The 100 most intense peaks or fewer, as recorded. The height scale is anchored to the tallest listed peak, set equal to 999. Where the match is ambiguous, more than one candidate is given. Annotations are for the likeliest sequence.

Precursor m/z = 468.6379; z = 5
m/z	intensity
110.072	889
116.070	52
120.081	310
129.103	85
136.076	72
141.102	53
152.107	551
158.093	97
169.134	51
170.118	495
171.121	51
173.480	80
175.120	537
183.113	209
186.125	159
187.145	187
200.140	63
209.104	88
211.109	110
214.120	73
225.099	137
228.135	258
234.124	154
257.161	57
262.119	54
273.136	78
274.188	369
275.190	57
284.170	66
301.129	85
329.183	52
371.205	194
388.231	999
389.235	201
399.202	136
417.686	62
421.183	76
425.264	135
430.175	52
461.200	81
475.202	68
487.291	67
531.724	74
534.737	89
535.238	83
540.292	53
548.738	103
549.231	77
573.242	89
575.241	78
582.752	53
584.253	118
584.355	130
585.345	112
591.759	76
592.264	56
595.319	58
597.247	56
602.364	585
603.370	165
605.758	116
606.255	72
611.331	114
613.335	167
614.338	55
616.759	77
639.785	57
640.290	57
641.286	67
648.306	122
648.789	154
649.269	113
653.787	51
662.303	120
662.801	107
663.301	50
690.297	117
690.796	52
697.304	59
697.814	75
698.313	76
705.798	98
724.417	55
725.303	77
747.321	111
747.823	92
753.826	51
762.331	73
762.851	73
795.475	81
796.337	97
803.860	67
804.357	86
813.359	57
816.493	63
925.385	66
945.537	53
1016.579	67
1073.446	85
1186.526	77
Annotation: y1+ (175.12) | y2+ (274.19) | y3+ (388.23) | y4+ (602.36) | y6+ (816.49) | y7+ (945.54) | y8+ (1016.58) | b2+ (228.14) | b10+ (1186.53) | b11++ (662.30) | b12++ (697.81) | b13++ (762.33) | y1-NH3+ (158.09) | y2-NH3+ (257.16) | y3-NH3+ (371.21) | y4-H2O+ (584.36) | y4-NH3+ (585.35) | b2-NH3+ (211.11) | b11-NH3++ (653.79) | b13-NH3++ (753.83) | b14-H2O++ (803.86) | b14-NH3++ (804.36) | a2+ (200.14) | int. NV-CO (186.13) | int. HA (209.10) | int. NV (214.12) | int. SH (225.10) | int. NF-CO (234.12) | int. NF (262.12) | int. YH-CO (273.14) | int. YH (301.13) | int. K[+86.0368]N (329.18) | int. HEY (430.18) | imm. H (110.07) | imm. F (120.08) | imm. Y (136.08) | y2+ 13C (275.19) | y3+ 13C (389.24) | y4+ 13C (603.37) | b11++ 13C (662.80) | b11++ 13C2 (663.30) | b12++ 13C (698.31)
Plausible peptides:
#1 LNFSHGTHEYHAETIK[+86.0368]NVR, 0.90
Chemical formula: C103H155N31O32
Monoisotopic mass: 2338.1454 Da
Error: +3.3 ppm
Intensity explained: 55%
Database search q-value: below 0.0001
Species: Mus musculus
Measured neutral mass: 2338.153 Da

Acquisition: Sample source (organism): Mus musculus. Digestion was done with trypsin. The spectra come from Q Exactive Plus, and fragmentation was by HCD.